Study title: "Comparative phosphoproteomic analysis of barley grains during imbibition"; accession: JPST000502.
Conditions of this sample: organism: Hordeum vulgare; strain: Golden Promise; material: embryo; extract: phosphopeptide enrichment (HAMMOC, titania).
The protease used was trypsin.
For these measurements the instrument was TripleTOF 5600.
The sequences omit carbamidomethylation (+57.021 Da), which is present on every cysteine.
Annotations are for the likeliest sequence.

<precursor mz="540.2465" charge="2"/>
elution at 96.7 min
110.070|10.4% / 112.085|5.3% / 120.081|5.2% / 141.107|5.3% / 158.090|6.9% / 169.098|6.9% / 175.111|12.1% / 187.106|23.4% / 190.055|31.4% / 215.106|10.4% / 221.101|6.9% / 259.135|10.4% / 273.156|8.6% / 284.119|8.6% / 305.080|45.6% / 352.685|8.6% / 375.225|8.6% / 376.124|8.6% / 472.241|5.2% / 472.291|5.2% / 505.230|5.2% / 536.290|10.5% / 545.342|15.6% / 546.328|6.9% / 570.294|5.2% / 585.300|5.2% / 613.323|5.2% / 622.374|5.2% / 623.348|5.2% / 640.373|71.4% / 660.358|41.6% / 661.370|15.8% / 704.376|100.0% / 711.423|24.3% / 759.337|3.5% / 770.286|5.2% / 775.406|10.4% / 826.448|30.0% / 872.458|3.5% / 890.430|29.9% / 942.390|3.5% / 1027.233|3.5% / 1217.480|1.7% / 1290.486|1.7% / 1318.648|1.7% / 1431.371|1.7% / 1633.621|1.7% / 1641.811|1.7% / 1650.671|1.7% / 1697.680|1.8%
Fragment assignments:
ion	m/z
y4	536.290
y6 +PA	704.376
y6(2+)	352.685
y7 +A	775.406
y8 +D	890.430
b1 +(ac)-M(ox)	190.055
b2 +D	305.080
b3 +A	376.124
y1-NH3	158.090
y2-NH3	259.135
y4-CH4SO	472.291
y6-CH4SO	640.373
internal-AP	169.098
ID: (ac)-M(ox)DAPAM(ox)LTR (confidence 0.98)
Molecular formula: C43H74N12O16S2
Calculated mass: 1078.4787 Da
Precursor error: -0.3 ppm
Intensity explained: 53%
Backbone bonds with an ion: 4 of 8
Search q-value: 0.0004